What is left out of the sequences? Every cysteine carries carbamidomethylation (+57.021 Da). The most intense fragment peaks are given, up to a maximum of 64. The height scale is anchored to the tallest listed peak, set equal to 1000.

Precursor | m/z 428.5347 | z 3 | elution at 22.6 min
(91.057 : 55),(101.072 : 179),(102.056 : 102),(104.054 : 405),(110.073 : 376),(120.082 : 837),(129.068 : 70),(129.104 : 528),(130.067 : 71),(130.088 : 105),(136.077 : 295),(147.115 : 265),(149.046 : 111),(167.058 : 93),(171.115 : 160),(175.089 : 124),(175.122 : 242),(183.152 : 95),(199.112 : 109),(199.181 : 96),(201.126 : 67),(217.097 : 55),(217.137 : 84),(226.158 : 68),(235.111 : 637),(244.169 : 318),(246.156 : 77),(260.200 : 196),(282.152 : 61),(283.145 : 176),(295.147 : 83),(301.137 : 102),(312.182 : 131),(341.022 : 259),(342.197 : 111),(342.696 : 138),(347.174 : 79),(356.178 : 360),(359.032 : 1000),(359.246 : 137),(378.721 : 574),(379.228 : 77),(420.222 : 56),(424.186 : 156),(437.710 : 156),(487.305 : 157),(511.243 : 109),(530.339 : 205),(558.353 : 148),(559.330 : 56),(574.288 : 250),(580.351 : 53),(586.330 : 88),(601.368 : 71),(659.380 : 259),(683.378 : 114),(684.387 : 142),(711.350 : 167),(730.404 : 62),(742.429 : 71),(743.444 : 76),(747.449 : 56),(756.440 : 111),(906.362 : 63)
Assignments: 147.115 (y1 +K) | 244.169 (y2 +P) | 574.288 (y5 +SEN) | 711.350 (y6 +H) | 356.178 (y6++) | 437.710 (y7++ +Y) | 511.243 (y8++ +F) | 129.104 (y1-H2O) | 130.088 (y1-NH3) | 226.158 (y2-H2O) | 347.174 (y6-H2O++) | 235.111 (a2) | 102.056 (imm E) | 110.073 (imm H) | 120.082 (imm F) | 136.077 (imm Y)
Peptide matches:
  DFFYHSENPK, 99%
Mods: none | Formula: C60H78N14O18 | Error: +15.9 ppm | Share of listed intensity explained: 40% | Protein's organism: Homo sapiens

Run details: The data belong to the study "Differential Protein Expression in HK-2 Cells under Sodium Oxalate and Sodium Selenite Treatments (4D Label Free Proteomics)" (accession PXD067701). Biological source: Homo sapiens. The sample: strain: HK-2; material: cells; treatment: sodium oxalate. The digestion used trypsin. Fragmentation was carried out by HCD, with Q Exactive as the instrument.